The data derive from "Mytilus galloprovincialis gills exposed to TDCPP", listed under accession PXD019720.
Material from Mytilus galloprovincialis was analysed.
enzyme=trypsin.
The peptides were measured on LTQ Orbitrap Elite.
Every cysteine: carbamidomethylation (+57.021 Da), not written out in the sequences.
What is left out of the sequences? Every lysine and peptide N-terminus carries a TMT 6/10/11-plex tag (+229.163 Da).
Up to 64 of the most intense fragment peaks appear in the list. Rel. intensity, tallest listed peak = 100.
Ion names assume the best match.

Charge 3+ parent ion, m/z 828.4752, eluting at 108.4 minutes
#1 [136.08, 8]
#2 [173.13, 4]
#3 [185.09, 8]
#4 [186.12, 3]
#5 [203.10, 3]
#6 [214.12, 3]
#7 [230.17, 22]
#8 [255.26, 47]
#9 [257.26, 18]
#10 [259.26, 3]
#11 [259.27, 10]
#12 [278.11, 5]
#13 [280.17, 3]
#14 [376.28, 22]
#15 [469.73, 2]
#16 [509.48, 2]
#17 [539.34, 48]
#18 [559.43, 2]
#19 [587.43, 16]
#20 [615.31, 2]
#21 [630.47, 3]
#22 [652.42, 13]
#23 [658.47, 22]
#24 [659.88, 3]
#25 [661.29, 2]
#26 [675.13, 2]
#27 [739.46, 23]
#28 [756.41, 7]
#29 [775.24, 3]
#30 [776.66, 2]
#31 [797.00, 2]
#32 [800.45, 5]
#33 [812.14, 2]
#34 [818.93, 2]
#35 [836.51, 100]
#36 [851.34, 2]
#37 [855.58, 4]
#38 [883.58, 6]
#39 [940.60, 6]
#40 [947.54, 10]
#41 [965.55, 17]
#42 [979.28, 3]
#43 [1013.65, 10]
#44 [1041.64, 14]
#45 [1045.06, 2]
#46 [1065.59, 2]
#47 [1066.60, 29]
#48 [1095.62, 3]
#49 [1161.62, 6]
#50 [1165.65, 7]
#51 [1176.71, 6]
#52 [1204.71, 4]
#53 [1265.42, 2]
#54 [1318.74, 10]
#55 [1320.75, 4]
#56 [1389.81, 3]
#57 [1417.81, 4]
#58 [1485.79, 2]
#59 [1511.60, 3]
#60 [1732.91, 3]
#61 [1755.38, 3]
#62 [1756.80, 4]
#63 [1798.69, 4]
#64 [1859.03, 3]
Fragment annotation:
376.28 y1+ +K
539.34 y2+ +Y
652.42 y3+ +I
739.46 y4+ +S
836.51 y5+ +P
965.55 y6+ +E
1066.60 y7+ +T
587.43 b1+ +K
658.47 b2+ +A
883.58 b5+ +PGA
940.60 b6+ +G
1041.64 b7+ +T
1204.71 b8+ +Y
1318.74 b9+ +N
659.88 b9++
1417.81 b10+ +V
947.54 y6-H2O+
559.43 a1+
630.47 a2+
855.58 a5+
1013.65 a7+
1176.71 a8+
185.09 internal PS
186.12 internal NV-CO
214.12 internal NV
278.11 internal YN
136.08 immonium Y
230.17 intact tag
Match: KAPGAGTYNVTEPSIYK [near certain, 99%]
Error: -0.1 ppm | Share of listed intensity explained: 70% | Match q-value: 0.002 | Observed mass: 2482.404 Da | Termini: one end was not made by the enzyme